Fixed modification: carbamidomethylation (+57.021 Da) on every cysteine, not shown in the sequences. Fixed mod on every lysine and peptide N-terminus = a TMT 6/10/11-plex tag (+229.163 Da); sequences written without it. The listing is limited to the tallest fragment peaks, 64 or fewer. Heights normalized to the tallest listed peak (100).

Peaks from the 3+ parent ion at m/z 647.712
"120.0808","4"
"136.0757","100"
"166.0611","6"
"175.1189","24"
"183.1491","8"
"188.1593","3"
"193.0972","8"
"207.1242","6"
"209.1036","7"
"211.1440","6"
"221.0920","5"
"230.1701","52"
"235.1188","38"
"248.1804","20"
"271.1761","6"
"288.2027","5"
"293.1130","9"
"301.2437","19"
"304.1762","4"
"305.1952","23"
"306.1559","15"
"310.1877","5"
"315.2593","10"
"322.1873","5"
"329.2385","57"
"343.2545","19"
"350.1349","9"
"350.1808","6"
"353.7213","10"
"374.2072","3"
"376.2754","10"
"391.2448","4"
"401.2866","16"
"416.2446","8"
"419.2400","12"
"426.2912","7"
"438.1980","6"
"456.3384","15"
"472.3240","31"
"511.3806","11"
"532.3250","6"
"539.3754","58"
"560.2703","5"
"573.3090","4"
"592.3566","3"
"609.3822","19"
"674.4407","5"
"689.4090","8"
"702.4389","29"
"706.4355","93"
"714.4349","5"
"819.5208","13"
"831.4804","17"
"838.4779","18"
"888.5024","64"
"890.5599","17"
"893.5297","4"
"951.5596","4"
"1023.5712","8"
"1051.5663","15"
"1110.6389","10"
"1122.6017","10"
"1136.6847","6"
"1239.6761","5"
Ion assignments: y1 +R 175.1189 | y2 +L 288.2027 | y3 +I 401.2866 | y4 +A 472.3240 | y5 +H 609.3822 | y5(2+) 305.1952 | y6 +P 706.4355 | y6(2+) 353.7213 | y7 +L 819.5208 | y8 +A 890.5599 | y10 +GY 1110.6389 | y11 +E 1239.6761 | b1 +V 329.2385 | b2 +P 426.2912 | b3 +I 539.3754 | b4 +Y 702.4389 | b5 +E 831.4804 | b6 +G 888.5024 | b7 +Y 1051.5663 | b8 +A 1122.6017 | y2-17 271.1761 | y5-17 592.3566 | y6-17 689.4090 | a1 301.2437 | a3 511.3806 | a4 674.4407 | a7 1023.5712 | int. PI-28 183.1491 | int. GY-28 193.0972 | int. PH-28 207.1242 | int. HA 209.1036 | int. PI 211.1440 | int. GY 221.0920 | int. PH 235.1188 | int. YE 293.1130 | int. PHA 306.1559 | int. HAI 322.1873 | int. YEG 350.1349 | int. PIY 374.2072 | int. ALPH 419.2400 | int. PHAIL 532.3250 | int. PIYEG 560.2703 | immonium Y 136.0757 | intact tag 230.1701
Match: VPIYEGYALPHAILR
Estimated confidence: 99%
Calculated mass: 1940.1087 Da
Bonds covered: 14 of 14
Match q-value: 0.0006
Precursor neutral mass: 1940.114 Da
Peptide ends: one end was not made by the enzyme

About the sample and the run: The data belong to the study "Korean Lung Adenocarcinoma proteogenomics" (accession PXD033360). The sample comes from Homo sapiens. Experimental condition: material: lung tissue; clinical group: never-smoker lung adenocarcinoma without EGFR or ALK alteration; extract: tryptic peptides, high-pH reversed-phase fraction, global proteome; fraction: 16. Protease: trypsin. Data were collected with HCD fragmentation on Q Exactive.